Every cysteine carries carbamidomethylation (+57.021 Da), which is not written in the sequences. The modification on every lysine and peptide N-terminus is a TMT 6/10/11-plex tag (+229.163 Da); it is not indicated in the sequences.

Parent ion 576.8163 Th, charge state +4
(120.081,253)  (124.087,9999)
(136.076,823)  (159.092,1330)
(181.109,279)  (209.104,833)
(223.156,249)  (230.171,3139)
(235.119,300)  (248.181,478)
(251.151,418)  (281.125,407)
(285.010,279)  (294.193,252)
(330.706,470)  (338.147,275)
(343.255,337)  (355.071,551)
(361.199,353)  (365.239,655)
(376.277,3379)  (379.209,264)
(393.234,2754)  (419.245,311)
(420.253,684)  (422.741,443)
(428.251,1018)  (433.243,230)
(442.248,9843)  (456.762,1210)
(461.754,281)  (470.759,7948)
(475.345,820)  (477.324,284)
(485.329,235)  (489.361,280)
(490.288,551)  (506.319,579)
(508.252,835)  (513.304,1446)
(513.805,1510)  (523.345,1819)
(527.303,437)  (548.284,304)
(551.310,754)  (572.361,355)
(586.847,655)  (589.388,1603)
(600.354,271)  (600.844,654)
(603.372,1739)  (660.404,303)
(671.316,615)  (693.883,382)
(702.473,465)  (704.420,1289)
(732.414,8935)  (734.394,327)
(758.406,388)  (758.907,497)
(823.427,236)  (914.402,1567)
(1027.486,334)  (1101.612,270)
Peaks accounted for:
| m/z | ion |
|---|---|
| 376.28 | y(1) +K |
| 523.35 | y(2) +F |
| 660.40 | y(3) +H |
| 330.71 | y(3)²⁺ |
| 343.26 | b(1) +I |
| 422.74 | b(5)²⁺ |
| 1101.61 | b(8) +SLG |
| 551.31 | b(8)²⁺ |
| 600.84 | b(9)²⁺ +V |
| 693.88 | b(10)²⁺ +W |
| 758.41 | b(11)²⁺ +E |
| 506.32 | y(2)-NH3 |
| 120.08 | F immonium |
| 159.09 | W immonium |
| 230.17 | tag ion |
| 758.91 | b(11)²⁺ iso1 |
Peptide: ITREDSLGVWEEHFK
Probability correct: 0.90
PTMs: only the fixed ones
Monoisotopic mass: 2303.2316 Da
Matched intensity: 19%
Cleavages seen: 9 of 14
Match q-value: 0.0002
Stretches of unproven order: T2-D5, S6-G8

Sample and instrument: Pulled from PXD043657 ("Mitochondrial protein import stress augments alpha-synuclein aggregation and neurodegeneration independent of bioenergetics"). The sample analysed here came from Mus musculus. Sample conditions: material: spinal cord, Triton X-100 insoluble fraction; extract: 0.5% Triton X-100 insoluble fraction. The protease here was trypsin. Acquisition instrument: Orbitrap Fusion Lumos.